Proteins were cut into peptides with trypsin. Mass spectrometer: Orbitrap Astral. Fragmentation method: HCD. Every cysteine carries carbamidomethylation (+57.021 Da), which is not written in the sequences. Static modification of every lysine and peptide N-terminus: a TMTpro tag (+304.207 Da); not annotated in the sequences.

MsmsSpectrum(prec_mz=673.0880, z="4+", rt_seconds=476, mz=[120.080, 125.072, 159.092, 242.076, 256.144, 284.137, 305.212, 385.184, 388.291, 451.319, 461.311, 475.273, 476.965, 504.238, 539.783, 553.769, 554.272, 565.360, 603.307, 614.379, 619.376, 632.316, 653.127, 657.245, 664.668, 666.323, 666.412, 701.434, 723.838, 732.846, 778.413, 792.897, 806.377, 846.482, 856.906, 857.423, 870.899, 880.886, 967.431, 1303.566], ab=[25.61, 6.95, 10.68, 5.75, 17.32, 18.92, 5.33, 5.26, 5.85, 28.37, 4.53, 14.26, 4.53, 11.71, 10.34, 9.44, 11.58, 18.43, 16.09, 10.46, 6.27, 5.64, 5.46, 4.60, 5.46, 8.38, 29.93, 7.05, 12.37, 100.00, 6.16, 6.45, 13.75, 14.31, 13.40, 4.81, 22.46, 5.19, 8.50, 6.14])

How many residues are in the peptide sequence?
Number of residues: 18.

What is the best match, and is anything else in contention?
* DRDDNSVVGSDFEPWTNK (confidence 99%)

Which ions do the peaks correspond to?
[(120.080, "imm(F)"), (159.092, "imm(W)"), (256.144, "int PW-CO"), (284.137, "int PW"), (305.212, "whole tag"), (385.184, "int PWT"), (451.319, "y1+"), (475.273, "y5++"), (504.238, "b6++"), (553.769, "b7++"), (554.272, "b7++ 13C"), (565.360, "y2+"), (603.307, "b8++"), (666.323, "b10-H2O++"), (666.412, "y3+"), (723.838, "b11-H2O++"), (732.846, "b11++"), (806.377, "b12++"), (870.899, "b13++")]

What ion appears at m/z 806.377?
The ion b12++ accounts for m/z 806.377: the first 12 residues (DRDDNSVVGSDF), charge 2+.